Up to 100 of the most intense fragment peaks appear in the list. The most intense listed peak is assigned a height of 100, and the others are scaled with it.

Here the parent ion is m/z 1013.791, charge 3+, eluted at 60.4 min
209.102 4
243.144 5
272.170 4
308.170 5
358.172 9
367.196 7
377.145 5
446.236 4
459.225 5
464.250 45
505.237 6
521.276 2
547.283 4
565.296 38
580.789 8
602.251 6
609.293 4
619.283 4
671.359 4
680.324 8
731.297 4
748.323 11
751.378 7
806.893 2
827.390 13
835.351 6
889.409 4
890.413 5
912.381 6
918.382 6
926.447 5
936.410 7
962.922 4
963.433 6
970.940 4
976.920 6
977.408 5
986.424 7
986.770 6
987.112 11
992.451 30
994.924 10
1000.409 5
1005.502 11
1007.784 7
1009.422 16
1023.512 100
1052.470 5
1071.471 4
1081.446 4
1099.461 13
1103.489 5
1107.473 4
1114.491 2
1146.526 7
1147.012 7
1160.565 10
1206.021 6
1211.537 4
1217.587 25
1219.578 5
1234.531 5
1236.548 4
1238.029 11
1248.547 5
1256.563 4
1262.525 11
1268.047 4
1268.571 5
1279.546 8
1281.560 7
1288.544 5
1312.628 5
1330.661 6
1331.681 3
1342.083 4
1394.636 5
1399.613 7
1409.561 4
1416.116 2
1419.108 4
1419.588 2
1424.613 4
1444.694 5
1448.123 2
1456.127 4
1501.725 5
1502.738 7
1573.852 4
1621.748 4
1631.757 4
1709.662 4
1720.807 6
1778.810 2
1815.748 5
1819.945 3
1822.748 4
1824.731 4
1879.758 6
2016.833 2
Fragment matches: 367.196 y3; 464.250 y4; 565.296 y5; 680.324 y6; 827.390 y7; 926.447 y8; 1023.512 y9; 1160.565 y10; 580.789 y10^2; 1217.587 y11; 609.293 y11^2; 1330.661 y12; 1444.694 y13; 1501.725 y14; 751.378 y14^2; 889.409 y16^2; 970.940 y17^2; 1052.470 y18^2; 1146.526 y20^2; 1268.047 y22^2; 1456.127 y25^2; 243.144 b2; 358.172 b3; 505.237 b4; 619.283 b5; 748.323 b6; 835.351 b7; 936.410 b8; 1099.461 b9; 1262.525 b10; 1409.561 b11; 1709.662 b14; 1822.748 b15; 1879.758 b16; 2016.833 b17; 1238.029 b21^2; 1288.544 b22^2; 446.236 y4-H2O; 547.283 y5-H2O; 1005.502 y9-H2O; 806.893 y15-H2O^2; 602.251 b5-NH3; 731.297 b6-NH3; 918.382 b8-H2O; 1081.446 b9-H2O; 1000.409 b17-NH3^2; 1279.546 b22-H2O^2; 1071.471 a9; 1234.531 a10; 992.451 prec-CH4SO^3; 1007.784 prec-H2O^3; 308.170 LGH internal; 377.145 NDF internal; 1502.738 y14 13C
Suggested sequence: KNDFNESTYYM[Oxidation]EGNLGHPVFDTPYGK
Reliability: 0.99
Mods: oxidation on M11; Intensity explained: 70%; Bonds covered: 23 of 25; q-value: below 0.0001; Source protein: Beta-ureidopropionase (100114526, A0A7M7G229); Location: 206-231; Protein's organism: Nasonia vitripennis; Order not shown by the fragments: Y24-K26

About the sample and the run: The sample under study is from Nasonia vitripennis. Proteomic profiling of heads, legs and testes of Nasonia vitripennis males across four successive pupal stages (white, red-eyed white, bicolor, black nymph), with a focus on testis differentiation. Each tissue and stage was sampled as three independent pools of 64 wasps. The proteins underwent trypsin digestion. Note that the instrument was Q Exactive HF.